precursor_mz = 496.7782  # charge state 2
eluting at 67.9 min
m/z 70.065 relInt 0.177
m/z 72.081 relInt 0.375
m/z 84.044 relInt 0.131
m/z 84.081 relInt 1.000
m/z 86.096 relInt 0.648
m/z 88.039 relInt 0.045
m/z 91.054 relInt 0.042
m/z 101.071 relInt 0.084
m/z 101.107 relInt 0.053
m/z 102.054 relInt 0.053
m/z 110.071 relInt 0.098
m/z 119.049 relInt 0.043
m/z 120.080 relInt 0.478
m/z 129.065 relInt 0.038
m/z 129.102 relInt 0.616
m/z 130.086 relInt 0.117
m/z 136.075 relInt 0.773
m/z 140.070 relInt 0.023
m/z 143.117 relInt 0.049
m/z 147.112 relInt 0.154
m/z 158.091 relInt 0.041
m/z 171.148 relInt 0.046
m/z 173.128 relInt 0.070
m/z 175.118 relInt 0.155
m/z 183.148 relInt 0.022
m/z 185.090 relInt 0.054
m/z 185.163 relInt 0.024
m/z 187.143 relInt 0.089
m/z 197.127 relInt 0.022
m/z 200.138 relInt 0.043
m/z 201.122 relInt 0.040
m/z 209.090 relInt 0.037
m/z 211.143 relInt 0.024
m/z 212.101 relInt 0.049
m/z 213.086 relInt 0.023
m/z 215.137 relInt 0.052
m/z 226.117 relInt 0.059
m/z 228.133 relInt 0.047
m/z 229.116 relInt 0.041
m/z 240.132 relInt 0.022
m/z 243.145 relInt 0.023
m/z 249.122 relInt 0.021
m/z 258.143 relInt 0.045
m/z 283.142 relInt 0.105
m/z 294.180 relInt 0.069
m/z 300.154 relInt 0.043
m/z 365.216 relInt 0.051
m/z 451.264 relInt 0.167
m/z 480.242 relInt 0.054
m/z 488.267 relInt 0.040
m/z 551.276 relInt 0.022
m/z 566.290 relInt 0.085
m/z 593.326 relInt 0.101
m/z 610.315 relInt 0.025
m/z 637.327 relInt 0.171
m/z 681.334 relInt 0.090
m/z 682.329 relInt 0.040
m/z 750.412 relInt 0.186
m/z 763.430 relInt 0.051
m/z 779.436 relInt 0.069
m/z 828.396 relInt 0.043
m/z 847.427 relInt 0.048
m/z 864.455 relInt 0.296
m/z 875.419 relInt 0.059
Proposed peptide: KNLADYLR
Match probability: 0.99
Formula: C44H73N13O13
Monoisotopic mass: 991.5451 Da
Matched intensity: 49%
Protein's organism: Mytilus edulis
Fragment annotation:
m/z 70.065 relInt 0.177 assignment unassigned
m/z 72.081 relInt 0.375 assignment unassigned
m/z 84.044 relInt 0.131 assignment unassigned
m/z 84.081 relInt 1.000 assignment K-NH3 immonium
m/z 86.096 relInt 0.648 assignment L/I immonium
m/z 88.039 relInt 0.045 assignment D immonium
m/z 91.054 relInt 0.042 assignment unassigned
m/z 101.071 relInt 0.084 assignment unassigned
m/z 101.107 relInt 0.053 assignment a1
m/z 102.054 relInt 0.053 assignment unassigned
m/z 110.071 relInt 0.098 assignment unassigned
m/z 119.049 relInt 0.043 assignment unassigned
m/z 120.080 relInt 0.478 assignment unassigned
m/z 129.065 relInt 0.038 assignment unassigned
m/z 129.102 relInt 0.616 assignment unassigned
m/z 130.086 relInt 0.117 assignment unassigned
m/z 136.075 relInt 0.773 assignment Y immonium
m/z 140.070 relInt 0.023 assignment unassigned
m/z 143.117 relInt 0.049 assignment unassigned
m/z 147.112 relInt 0.154 assignment unassigned
m/z 158.091 relInt 0.041 assignment y1-NH3
m/z 171.148 relInt 0.046 assignment unassigned
m/z 173.128 relInt 0.070 assignment unassigned
m/z 175.118 relInt 0.155 assignment y1
m/z 183.148 relInt 0.022 assignment unassigned
m/z 185.090 relInt 0.054 assignment unassigned
m/z 185.163 relInt 0.024 assignment unassigned
m/z 187.143 relInt 0.089 assignment unassigned
m/z 197.127 relInt 0.022 assignment unassigned
m/z 200.138 relInt 0.043 assignment unassigned
m/z 201.122 relInt 0.040 assignment unassigned
m/z 209.090 relInt 0.037 assignment unassigned
m/z 211.143 relInt 0.024 assignment unassigned
m/z 212.101 relInt 0.049 assignment unassigned
m/z 213.086 relInt 0.023 assignment unassigned
m/z 215.137 relInt 0.052 assignment unassigned
m/z 226.117 relInt 0.059 assignment b2-NH3
m/z 228.133 relInt 0.047 assignment unassigned
m/z 229.116 relInt 0.041 assignment unassigned
m/z 240.132 relInt 0.022 assignment unassigned
m/z 243.145 relInt 0.023 assignment b2
m/z 249.122 relInt 0.021 assignment unassigned
m/z 258.143 relInt 0.045 assignment unassigned
m/z 283.142 relInt 0.105 assignment unassigned
m/z 294.180 relInt 0.069 assignment unassigned
m/z 300.154 relInt 0.043 assignment internal LAD
m/z 365.216 relInt 0.051 assignment unassigned
m/z 451.264 relInt 0.167 assignment y3
m/z 480.242 relInt 0.054 assignment unassigned
m/z 488.267 relInt 0.040 assignment precursor-NH3²⁺
m/z 551.276 relInt 0.022 assignment unassigned
m/z 566.290 relInt 0.085 assignment y4
m/z 593.326 relInt 0.101 assignment unassigned
m/z 610.315 relInt 0.025 assignment unassigned
m/z 637.327 relInt 0.171 assignment y5
m/z 681.334 relInt 0.090 assignment unassigned
m/z 682.329 relInt 0.040 assignment unassigned
m/z 750.412 relInt 0.186 assignment y6
m/z 763.430 relInt 0.051 assignment unassigned
m/z 779.436 relInt 0.069 assignment unassigned
m/z 828.396 relInt 0.043 assignment unassigned
m/z 847.427 relInt 0.048 assignment y7-NH3
m/z 864.455 relInt 0.296 assignment y7
m/z 875.419 relInt 0.059 assignment unassigned

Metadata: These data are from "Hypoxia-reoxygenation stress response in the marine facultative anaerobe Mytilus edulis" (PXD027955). The material is from Mytilus edulis. Proteolysis was carried out with trypsin. The instrument used was Q Exactive.